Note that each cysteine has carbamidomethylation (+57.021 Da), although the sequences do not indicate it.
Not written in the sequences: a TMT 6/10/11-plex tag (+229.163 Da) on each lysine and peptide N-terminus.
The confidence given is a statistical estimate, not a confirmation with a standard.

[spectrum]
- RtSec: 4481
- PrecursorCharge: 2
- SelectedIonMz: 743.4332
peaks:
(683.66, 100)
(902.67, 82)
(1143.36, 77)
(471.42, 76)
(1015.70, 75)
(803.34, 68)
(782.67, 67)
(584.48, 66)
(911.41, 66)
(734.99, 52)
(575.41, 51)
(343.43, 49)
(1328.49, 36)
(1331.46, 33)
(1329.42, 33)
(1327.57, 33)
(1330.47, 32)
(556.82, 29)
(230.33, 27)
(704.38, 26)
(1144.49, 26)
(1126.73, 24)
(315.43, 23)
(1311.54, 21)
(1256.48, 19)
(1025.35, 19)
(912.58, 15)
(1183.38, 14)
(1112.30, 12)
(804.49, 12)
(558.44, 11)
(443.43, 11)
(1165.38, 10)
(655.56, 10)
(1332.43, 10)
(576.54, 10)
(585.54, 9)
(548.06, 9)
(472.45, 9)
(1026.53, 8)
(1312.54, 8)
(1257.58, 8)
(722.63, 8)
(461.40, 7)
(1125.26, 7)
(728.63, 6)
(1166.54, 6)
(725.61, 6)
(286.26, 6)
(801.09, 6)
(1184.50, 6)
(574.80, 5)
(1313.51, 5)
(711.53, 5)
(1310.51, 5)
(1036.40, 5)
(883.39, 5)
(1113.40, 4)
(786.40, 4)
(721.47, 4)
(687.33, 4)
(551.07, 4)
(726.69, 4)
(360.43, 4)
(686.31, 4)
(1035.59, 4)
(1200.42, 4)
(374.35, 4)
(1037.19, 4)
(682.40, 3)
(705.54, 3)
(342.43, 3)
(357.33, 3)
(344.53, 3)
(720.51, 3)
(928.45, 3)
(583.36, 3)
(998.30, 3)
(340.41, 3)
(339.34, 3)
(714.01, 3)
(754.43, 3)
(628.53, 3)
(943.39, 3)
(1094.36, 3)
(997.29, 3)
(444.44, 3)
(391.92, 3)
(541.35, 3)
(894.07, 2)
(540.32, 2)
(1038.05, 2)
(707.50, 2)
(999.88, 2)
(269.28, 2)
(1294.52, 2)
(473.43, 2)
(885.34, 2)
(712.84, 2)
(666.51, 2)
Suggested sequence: LQLVVENSAQR
Probability correct: 99%
PTMs: only the fixed ones; Molecular formula: C61[13C]4H113N18[15N]O20; Calculated mass: 1484.8514 Da; Error: +0.3 ppm; Matched intensity: 57%; Bonds covered: 8 of 10; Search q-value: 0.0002; Protein match: Coiled-coil domain-containing protein 22 (CCDC22, O60826); Location: 403-413; Observed mass: 1484.852 Da; Order not shown by the fragments: A9-R11
Labelled peaks: 286.26 [y(2)-NH3] | 315.43 [a(1)] | 343.43 [b(1)] | 357.33 [y(3)-NH3] | 374.35 [y(3)] | 443.43 [a(2)] | 461.40 [y(4)] | 471.42 [b(2)] | 472.45 [b(2) 13C] | 558.44 [y(5)-NH3] | 575.41 [y(5)] | 576.54 [y(5) 13C] | 584.48 [b(3)] | 585.54 [b(3) 13C] | 655.56 [a(4)] | 666.51 [b(4)-NH3] | 683.66 [b(4)] | 687.33 [y(6)-NH3] | 704.38 [y(6)] | 705.54 [y(6) 13C] | 782.67 [b(5)] | 786.40 [y(7)-NH3] | 803.34 [y(7)] | 804.49 [y(7) 13C] | 902.67 [y(8)] | 1015.70 [y(9)] | 1126.73 [y(10)-NH3] | 1143.36 [y(10)] | 1144.49 [y(10) 13C]

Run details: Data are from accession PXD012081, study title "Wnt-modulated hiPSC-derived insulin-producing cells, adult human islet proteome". Material from Homo sapiens was analysed. Recorded for this sample: run type: fraction series; material: hiPSC-derived pancreatic endocrine cells and adult pancreatic islets (mixed in TMT pool); extract: basic pH reversed-phase peptide fraction. Digested with trypsin. Instrument: Orbitrap Fusion; fragmentation: CID. Expect fragment mass errors of up to 0.5 m/z.